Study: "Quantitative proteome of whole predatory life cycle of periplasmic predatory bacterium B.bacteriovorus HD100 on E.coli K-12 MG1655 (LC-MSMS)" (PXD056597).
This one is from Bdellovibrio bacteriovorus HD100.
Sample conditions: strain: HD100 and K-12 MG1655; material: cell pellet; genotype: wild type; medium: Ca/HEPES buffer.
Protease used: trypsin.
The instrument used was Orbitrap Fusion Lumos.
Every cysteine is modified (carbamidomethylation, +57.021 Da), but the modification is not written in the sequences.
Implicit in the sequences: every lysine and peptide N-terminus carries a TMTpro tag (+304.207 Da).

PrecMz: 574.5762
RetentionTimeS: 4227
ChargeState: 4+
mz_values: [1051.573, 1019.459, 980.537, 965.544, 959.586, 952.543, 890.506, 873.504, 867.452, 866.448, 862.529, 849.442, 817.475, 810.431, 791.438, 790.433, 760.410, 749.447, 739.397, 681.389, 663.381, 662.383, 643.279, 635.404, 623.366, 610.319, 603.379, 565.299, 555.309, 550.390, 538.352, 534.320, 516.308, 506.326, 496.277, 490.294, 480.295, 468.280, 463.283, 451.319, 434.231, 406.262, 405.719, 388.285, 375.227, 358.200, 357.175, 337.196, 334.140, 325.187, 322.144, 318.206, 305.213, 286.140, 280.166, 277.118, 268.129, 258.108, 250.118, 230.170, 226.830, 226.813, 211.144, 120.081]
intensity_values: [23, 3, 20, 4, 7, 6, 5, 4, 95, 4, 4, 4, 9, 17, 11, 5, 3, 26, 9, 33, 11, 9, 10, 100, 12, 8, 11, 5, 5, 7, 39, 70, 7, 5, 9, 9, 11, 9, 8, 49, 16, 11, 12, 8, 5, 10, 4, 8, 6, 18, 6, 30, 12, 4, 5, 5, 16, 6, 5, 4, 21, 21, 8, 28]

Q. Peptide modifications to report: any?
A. No, there is none to report.

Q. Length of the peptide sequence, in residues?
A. 16 residues.

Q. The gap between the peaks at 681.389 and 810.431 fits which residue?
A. That is a gap of 129.042, so it matches glutamate (E) (residue mass 129.043).

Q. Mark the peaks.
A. 120.08: F immonium, 211.14: PI internal, 268.13: PTS-H2O internal, 277.12: FE internal, 286.14: PTS internal, 305.21: cleaved tag, 318.21: y3++, 325.19: PIN internal, 334.14: FEG internal, 357.18: APTS internal, 375.23: y4++, 406.26: b1+, 451.32: y1+, 480.30: y6++, 496.28: PTSPI internal, 506.33: a2+, 516.31: b2-H2O+, 534.32: b2+, 538.35: y2+, 610.32: PTSPIN internal, 635.40: y3+, 663.38: b3-H2O+, 681.39: b3+, 749.45: y4+, 810.43: b4+, 849.44: b5-H2O+, 862.53: y5+, 867.45: b5+, 952.54: a6+, 959.59: y6+, 980.54: b6+, 1051.57: b7+

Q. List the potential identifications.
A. TQFEGLAPTSPINPSK (0.99)

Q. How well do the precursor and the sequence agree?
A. The error is -0.5 ppm, given a calculated m/z of 574.5765.

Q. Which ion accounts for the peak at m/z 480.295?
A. The peak at m/z 480.295 belongs to y6++, i.e. the last 6 residues (PINPSK), charge 2+.